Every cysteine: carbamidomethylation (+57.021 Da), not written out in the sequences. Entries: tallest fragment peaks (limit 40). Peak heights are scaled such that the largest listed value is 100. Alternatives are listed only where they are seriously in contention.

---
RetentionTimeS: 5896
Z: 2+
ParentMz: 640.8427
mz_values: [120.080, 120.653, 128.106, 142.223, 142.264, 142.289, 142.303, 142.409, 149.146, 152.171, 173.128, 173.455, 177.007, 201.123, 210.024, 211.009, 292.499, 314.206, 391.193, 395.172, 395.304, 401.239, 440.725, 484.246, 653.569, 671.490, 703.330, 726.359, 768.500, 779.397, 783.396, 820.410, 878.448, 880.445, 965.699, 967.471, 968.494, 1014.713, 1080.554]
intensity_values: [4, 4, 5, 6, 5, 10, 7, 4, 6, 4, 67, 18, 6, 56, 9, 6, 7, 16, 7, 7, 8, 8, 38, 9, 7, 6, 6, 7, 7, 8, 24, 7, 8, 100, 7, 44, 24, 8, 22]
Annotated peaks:
mz,ion
173.128,a2
201.123,b2
314.206,b3
401.239,b4
440.725,y9++
484.246,y10++
726.359,y7
783.396,y8
880.445,y9
967.471,y10
1080.554,y11
Suggested sequence: SILSPGGSCGPIK(+8)
Match confidence: fair, 75%
Lower-ranked matches: nothing close
Measured neutral mass: 1279.671 Da

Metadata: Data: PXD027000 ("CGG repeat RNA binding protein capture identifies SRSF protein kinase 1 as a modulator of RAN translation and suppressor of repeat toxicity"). Source species: Homo sapiens. Experimental condition: strain: HEK293T; material: cells; extract: FLAG pull-down of PP7-tagged RNA. Enzymatic digestion was performed using trypsin. Mass spectrometer: Orbitrap Fusion. Fragmentation method: HCD.